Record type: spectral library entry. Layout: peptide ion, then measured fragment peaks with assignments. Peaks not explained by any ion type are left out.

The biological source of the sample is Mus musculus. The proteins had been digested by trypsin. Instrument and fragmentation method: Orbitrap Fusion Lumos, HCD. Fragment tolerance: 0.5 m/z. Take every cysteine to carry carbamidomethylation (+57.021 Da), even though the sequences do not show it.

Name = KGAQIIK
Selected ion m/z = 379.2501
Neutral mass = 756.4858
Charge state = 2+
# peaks
129.2, 80 "y1-H2O"
147.1, 42 "y1"
158.1, 8 "a2"
240.1, 12 "b3-NH3"
257.2, 17 "b3"
260.2, 11 "y2"
286.9, 8 "y5++"
315.1, 9 "y6++"
368.2, 17 "b4-NH3"
370.5, 69 "precursor-H2O++"
385.2, 40 "b4"
386.2, 11 "b4 iso1"
481.2, 18 "b5-NH3"
498.2, 20 "b5"
572.3, 15 "y5"
611.3, 11 "b6"
629.3, 100 "y6"
630.3, 32 "y6 iso1"
Estimated confidence: 0.99

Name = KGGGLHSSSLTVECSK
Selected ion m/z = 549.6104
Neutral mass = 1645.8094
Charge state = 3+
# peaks
110.1, 17 "Imm-H"
147.2, 14 "y1"
234.2, 12 "y2"
275.8, 45 "b6++"
319.3, 24 "b7++"
362.9, 19 "b8++"
394.2, 24 "y3"
397.5, 59 "b9-H2O++"
406.4, 25 "b9++"
413.2, 19 "b5"
504.2, 17 "b11-H2O++"
513.5, 24 "b11++"
523.2, 36 "y4"
617.9, 10 "y11++"
622.2, 36 "y5"
623.3, 16 "y5 iso1"
637.4, 13 "b7"
723.3, 71 "y6"
742.0, 13 "b15-H2O++"
750.9, 25 "b15++ or y15-H2O++"
760.1, 100 "y15++"
836.4, 21 "y7"
837.4, 10 "y7 iso1"
923.4, 23 "y8"
Estimated confidence: 0.99